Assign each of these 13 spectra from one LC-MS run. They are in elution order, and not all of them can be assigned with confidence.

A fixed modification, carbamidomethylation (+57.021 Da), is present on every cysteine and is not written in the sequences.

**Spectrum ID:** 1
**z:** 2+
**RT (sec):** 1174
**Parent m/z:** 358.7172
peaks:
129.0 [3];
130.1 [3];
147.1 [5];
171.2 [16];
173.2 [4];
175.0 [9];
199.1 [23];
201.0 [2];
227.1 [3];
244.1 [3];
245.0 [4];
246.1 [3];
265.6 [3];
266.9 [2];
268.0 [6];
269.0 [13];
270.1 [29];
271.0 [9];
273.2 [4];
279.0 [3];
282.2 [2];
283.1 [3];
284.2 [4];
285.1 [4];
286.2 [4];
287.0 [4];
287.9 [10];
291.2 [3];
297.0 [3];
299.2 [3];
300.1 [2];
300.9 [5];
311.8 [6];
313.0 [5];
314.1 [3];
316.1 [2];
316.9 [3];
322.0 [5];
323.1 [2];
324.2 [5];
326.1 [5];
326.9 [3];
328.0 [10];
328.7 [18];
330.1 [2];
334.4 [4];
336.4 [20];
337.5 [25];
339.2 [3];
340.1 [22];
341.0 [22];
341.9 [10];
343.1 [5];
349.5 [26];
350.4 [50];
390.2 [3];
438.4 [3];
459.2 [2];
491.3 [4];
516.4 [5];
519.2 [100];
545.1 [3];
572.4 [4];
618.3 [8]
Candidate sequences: none found
Measured neutral mass: 715.420 Da

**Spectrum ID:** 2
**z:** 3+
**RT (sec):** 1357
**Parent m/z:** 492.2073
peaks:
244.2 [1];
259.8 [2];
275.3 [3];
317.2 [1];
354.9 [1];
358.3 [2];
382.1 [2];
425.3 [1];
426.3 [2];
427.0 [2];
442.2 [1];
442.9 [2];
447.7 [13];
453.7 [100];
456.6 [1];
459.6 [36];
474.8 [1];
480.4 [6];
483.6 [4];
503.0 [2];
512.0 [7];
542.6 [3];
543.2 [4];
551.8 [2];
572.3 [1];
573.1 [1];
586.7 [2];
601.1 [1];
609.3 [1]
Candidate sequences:
1. (pyro)-QSSS(ph)PYEDKDKK, 0.55
2. (pyro)-QS(ph)SSPYEDKDKK, 0.20
3. (pyro)-QSS(ph)SPYEDKDKK, 0.20
Localization is not certain.
Species: Mus musculus
Measured neutral mass: 1473.600 Da
Annotated peaks (top candidate): y2 = 275.3; y10+++ = 426.3; p-H3PO4+++ = 459.6; y8++ = 512.0; b9++ = 543.2; b10-H3PO4++ = 551.8

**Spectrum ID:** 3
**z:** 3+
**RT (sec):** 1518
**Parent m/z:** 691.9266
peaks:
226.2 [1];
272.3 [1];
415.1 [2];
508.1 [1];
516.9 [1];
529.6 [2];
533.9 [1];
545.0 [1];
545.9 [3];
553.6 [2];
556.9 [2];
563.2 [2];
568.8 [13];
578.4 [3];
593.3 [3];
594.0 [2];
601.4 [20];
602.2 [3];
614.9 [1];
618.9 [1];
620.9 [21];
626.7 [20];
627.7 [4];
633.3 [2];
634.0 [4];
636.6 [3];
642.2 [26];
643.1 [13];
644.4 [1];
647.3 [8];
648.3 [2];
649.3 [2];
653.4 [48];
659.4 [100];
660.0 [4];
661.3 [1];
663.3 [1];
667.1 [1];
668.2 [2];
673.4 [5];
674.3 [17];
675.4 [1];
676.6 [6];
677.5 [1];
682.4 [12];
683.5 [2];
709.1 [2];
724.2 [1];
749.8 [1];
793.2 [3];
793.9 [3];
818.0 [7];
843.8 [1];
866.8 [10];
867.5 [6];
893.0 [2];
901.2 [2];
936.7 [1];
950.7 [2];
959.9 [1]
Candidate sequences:
1. SSS(ph)FSEEKGES(ph)DDEKPR, 0.40
2. S(ph)SSFSEEKGES(ph)DDEKPR, 0.40
3. SS(ph)SFSEEKGES(ph)DDEKPR, 0.15
Localization is not certain.
Species: Mus musculus
Measured neutral mass: 2072.758 Da
Annotated peaks (top candidate): y9++ = 556.9; y14+++ = 578.4; b16-H3PO4+++ or y15-H3PO4+++ = 601.4; y10++ = 620.9; y11-H3PO4++ = 636.6; p-H3PO4+++ = 659.4; y13++ = 793.2; y14-H3PO4++ = 818.0; y14++ = 866.8

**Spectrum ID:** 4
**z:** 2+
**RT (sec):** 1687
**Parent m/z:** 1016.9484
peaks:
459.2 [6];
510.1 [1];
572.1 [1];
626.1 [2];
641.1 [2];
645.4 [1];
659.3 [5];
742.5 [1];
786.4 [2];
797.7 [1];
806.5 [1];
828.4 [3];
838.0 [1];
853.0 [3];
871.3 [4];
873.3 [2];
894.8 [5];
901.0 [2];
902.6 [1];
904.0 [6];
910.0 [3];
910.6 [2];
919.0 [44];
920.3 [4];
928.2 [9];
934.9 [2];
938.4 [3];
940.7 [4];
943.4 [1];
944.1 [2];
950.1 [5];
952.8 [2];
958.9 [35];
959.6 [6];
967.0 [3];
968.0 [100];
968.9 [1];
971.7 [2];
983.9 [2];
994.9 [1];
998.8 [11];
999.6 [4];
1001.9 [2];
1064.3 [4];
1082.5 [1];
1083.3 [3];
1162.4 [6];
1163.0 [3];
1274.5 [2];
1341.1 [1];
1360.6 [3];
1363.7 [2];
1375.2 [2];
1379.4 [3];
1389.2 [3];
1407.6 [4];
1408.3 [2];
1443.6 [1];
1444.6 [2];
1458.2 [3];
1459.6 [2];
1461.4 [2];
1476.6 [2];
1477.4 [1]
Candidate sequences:
1. TEEVLSPDGS(ph)PSKS(ph)PSKK, 0.60
2. TEEVLSPDGS(ph)PSKSPS(ph)KK, 0.25
3. TEEVLSPDGSPS(ph)KS(ph)PSKK, 0.05
Localization is not certain.
Species: Mus musculus
Measured neutral mass: 2031.882 Da
Annotated peaks (top candidate): y5 = 626.1; b6 = 659.3; y16-H3PO4++ = 853.0; b8 = 871.3; b17-H3PO4++ = 894.8; y8-H2O = 920.3; b9 = 928.2; y8 = 938.4; p-H3PO4++ = 968.0; y10-H3PO4 = 1064.3; y10 = 1162.4; y13-H3PO4 = 1363.7; b13 = 1407.6; y13 = 1461.4

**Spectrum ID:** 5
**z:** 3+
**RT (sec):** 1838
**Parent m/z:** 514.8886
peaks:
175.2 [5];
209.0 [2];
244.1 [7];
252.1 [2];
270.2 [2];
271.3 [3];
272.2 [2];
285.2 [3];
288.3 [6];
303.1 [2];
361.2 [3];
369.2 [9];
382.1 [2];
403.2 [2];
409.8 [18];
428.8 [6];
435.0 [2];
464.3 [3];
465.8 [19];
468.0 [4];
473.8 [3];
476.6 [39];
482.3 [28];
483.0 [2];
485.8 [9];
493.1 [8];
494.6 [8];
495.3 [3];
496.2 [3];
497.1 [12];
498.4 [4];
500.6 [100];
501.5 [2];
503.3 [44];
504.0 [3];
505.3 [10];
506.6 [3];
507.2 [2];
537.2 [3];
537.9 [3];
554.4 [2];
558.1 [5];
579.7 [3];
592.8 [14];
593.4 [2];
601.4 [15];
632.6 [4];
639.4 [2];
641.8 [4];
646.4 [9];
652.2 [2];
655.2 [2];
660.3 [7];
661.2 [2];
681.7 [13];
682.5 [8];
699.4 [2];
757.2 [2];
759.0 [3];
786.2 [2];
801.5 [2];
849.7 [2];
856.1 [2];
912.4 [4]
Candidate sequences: unknown
Measured neutral mass: 1541.644 Da

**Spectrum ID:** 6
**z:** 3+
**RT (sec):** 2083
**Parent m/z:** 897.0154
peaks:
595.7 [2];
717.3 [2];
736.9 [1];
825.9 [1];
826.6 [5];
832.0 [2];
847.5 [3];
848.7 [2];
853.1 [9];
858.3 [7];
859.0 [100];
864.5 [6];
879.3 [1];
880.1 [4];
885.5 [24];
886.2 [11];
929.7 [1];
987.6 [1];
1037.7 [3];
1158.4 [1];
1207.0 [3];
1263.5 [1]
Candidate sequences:
1. QNGSNDS(ph)DRYS(ph)DNDEDSKIELK, 0.40
2. QNGS(ph)NDSDRYS(ph)DNDEDSKIELK, 0.25
3. QNGS(ph)NDS(ph)DRYSDNDEDSKIELK, 0.05
4. QNGSNDSDRY(ph)S(ph)DNDEDSKIELK, 0.05
Localization is not certain.
Measured neutral mass: 2688.024 Da
Annotated peaks (top candidate): y14-H3PO4++ = 847.5; y16++ = 1037.7

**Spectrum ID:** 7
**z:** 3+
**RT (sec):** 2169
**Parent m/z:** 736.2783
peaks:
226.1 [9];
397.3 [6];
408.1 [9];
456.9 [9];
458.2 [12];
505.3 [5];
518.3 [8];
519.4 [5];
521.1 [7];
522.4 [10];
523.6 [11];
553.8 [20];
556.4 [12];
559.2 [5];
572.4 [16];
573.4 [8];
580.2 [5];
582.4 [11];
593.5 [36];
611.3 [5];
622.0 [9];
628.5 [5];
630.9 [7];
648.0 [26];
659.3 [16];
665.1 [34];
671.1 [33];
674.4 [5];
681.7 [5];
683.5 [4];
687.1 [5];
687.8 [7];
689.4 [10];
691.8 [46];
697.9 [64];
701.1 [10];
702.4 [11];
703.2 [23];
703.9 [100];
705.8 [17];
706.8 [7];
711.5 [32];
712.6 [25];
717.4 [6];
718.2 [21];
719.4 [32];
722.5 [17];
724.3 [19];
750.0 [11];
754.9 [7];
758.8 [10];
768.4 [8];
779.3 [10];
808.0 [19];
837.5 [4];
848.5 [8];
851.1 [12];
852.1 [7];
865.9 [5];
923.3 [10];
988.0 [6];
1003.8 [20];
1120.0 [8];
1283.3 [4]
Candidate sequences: not identified
Measured neutral mass: 2205.813 Da

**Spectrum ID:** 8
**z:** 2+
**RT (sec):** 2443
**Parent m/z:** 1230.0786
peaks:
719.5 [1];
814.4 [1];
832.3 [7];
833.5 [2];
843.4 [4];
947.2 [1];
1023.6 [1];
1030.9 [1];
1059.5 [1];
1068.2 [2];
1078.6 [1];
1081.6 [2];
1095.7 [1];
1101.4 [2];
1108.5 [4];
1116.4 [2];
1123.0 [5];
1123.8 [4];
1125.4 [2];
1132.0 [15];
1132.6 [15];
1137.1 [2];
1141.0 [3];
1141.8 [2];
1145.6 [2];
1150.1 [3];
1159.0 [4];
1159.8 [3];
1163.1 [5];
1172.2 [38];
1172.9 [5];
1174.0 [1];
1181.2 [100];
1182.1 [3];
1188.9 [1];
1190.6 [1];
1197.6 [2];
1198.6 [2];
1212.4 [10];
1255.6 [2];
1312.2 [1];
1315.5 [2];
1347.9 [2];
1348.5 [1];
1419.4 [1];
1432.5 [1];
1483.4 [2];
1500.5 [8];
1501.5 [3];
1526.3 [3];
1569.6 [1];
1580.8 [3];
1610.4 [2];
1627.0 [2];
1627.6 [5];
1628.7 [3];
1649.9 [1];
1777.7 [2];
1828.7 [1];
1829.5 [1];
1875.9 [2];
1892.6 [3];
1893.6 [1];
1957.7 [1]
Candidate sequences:
1. VKATSPKS(ph)PS(ph)AALNDSLVECPK, 0.40
2. VKATS(ph)PKSPS(ph)AALNDSLVECPK, 0.15
3. VKATS(ph)PKS(ph)PSAALNDSLVECPK, 0.15
4. VKATSPKS(ph)PSAALNDS(ph)LVECPK, 0.05
Localization is not certain.
Measured neutral mass: 2458.143 Da
Annotated peaks (top candidate): y7 = 832.3; y7 isotope = 833.5; b10-H2O = 1125.4; y21-H3PO4++ = 1132.0; p-H3PO4++ = 1181.2; b11-NH3 = 1197.6; b11-NH3 isotope = 1198.6; y14 = 1580.8; b15 = 1627.6; b15 isotope = 1628.7; y16-H3PO4 = 1777.7; y16 = 1875.9

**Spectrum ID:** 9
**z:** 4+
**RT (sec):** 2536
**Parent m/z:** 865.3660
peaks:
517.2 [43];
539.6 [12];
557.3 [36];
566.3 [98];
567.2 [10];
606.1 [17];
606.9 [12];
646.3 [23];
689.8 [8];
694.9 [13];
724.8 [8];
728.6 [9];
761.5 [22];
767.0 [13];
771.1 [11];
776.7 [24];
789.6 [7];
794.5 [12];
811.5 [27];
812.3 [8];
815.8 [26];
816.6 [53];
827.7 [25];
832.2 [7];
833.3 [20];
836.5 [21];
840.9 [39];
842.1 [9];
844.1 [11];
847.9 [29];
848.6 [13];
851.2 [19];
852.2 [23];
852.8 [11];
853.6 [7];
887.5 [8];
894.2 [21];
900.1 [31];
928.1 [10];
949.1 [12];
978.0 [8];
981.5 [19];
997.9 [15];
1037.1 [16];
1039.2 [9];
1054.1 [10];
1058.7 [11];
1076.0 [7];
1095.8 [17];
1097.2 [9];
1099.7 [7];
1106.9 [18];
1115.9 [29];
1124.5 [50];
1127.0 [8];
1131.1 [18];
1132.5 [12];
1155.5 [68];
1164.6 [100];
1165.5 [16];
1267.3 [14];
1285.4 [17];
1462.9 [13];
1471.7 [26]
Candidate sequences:
1. ERPLGLTNGAHYS(ph)PLTS(ph)DEEPGSEDEPSSAR, 0.50
2. ERPLGLTNGAHYS(ph)PLTSDEEPGS(ph)EDEPSSAR, 0.15
3. ERPLGLTNGAHYS(ph)PLT(ph)SDEEPGSEDEPSSAR, 0.10
4. ERPLGLT(ph)NGAHYSPLTS(ph)DEEPGSEDEPSSAR, 0.05
Localization is not certain.
Measured neutral mass: 3457.435 Da
Annotated peaks (top candidate): y5 = 517.2; y11++ = 566.3; y6 = 646.3; b13-H3PO4++ = 689.8; y7 = 761.5; y15++ = 836.5; p-H3PO4++++ = 840.9; b15++ = 844.1; b24+++ = 900.1; b17++ = 978.0; y29+++ = 1058.7; b19++ = 1099.7; b20-H2O++ = 1155.5; b20++ = 1164.6; b23++ = 1285.4; b26++ = 1471.7

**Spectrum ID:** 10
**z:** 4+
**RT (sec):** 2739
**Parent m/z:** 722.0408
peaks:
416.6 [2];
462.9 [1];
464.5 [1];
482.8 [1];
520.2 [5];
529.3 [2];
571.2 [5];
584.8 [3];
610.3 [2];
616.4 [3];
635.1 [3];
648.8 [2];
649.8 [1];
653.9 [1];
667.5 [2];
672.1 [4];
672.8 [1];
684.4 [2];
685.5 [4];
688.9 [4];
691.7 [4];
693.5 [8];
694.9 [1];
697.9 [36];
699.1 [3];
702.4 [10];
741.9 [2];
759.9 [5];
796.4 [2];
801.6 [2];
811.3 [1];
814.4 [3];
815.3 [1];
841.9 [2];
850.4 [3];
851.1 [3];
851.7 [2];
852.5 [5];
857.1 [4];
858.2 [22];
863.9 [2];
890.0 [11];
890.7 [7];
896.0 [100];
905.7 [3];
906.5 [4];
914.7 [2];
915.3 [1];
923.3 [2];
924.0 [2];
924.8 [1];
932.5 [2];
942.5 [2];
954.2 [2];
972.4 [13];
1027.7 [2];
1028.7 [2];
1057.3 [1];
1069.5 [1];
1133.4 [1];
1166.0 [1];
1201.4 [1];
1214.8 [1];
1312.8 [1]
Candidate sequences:
1. SLLSHEFQDET(ph)DT(ph)EEETLYSSKH, 0.15
2. SLLSHEFQDET(ph)DTEEET(ph)LYSSKH, 0.15
3. SLLSHEFQDET(ph)DTEEETLY(ph)SSKH, 0.15
4. SLLSHEFQDET(ph)DTEEETLYSS(ph)KH, 0.10
Localization is not certain.
Measured neutral mass: 2884.134 Da
Annotated peaks (top candidate): y15+++ = 648.8; b11++ = 684.4; p-H3PO4++++ = 697.9; y11++ = 702.4; y12++ = 759.9; y13-H3PO4++ = 801.6; b7 = 814.4; b7 isotope = 815.3; y13++ = 850.4; y20+++ = 858.2; y21-H2O+++ = 890.0; y21+++ = 896.0; b8 = 942.5; y15++ = 972.4

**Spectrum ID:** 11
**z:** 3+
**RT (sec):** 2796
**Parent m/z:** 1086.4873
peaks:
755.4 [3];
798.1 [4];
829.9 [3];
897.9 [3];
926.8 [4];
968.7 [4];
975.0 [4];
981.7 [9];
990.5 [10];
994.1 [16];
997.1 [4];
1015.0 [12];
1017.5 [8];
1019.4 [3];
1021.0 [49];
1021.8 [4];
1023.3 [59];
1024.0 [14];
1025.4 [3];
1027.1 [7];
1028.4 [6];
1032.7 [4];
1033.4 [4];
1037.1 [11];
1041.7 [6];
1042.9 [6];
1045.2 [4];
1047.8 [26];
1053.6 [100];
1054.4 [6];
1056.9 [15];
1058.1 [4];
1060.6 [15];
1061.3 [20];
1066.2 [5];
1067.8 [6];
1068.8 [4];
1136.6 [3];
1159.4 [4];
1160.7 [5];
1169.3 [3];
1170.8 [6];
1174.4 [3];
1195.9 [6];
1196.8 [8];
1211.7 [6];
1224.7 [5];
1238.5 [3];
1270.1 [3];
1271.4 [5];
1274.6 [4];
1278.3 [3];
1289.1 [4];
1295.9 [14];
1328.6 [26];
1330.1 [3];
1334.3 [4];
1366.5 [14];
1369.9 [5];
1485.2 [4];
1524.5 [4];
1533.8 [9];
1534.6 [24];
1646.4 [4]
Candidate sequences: not identified
Measured neutral mass: 3256.440 Da

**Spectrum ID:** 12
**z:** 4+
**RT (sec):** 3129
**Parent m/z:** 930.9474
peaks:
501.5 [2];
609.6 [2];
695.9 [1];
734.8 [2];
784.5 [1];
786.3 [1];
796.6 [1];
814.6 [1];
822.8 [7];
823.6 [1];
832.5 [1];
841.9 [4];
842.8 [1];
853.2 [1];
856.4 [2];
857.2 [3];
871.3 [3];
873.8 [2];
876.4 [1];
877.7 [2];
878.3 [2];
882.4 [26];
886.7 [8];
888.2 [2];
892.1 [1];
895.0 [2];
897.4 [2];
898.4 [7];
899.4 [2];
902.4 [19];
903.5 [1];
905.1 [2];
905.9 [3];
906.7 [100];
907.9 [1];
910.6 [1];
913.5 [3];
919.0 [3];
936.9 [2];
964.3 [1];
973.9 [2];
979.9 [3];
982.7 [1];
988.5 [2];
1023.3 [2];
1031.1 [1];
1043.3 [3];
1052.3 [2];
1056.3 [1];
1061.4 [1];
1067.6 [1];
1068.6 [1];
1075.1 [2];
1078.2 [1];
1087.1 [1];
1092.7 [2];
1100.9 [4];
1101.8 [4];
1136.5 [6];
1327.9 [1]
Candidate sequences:
1. (pyro)-QES(ph)FTKEPTSGPPAPGKLPHIS(ph)SHPLLQDLAAAR, 0.20
2. (pyro)-QES(ph)FTKEPTSGPPAPGKLPHISS(ph)HPLLQDLAAAR, 0.20
3. (pyro)-QESFTKEPTS(ph)GPPAPGKLPHIS(ph)SHPLLQDLAAAR, 0.10
4. (pyro)-QESFTKEPTS(ph)GPPAPGKLPHISS(ph)HPLLQDLAAAR, 0.10
Localization is not certain.
Measured neutral mass: 3719.760 Da
Annotated peaks (top candidate): y23+++ = 822.8; y24+++ = 841.9; b17++ = 902.4; p-H3PO4++++ = 906.7; b7 = 913.5; y28+++ = 979.9; y20-H3PO4++ = 1052.3

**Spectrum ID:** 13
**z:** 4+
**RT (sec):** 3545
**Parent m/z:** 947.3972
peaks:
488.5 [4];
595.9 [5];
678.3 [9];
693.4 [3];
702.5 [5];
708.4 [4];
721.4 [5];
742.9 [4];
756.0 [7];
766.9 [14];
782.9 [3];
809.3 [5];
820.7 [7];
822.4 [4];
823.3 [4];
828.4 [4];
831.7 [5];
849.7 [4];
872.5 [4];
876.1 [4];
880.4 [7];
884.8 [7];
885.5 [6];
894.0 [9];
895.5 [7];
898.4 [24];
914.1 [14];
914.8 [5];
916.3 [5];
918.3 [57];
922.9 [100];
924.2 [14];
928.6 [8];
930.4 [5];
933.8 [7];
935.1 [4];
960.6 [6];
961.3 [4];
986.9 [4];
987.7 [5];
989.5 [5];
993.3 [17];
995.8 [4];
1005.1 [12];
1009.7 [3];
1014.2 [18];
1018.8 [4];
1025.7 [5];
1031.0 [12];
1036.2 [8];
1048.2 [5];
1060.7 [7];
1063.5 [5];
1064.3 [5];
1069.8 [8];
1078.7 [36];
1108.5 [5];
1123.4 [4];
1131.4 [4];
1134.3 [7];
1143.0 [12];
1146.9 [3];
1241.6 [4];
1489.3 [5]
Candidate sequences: none found
Measured neutral mass: 3785.560 Da

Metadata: Sample source (organism): Mus musculus. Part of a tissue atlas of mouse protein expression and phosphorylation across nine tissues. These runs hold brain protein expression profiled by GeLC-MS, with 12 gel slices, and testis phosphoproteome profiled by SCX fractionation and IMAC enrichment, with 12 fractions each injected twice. Recorded for this sample: run type: fraction series; material: testis; extract: phosphopeptides, SCX-IMAC enrichment; fraction: 9. Digestion: trypsin. Acquired on LTQ Orbitrap with CID. Low-resolution MS/MS; allow 0.5 m/z on fragment masses.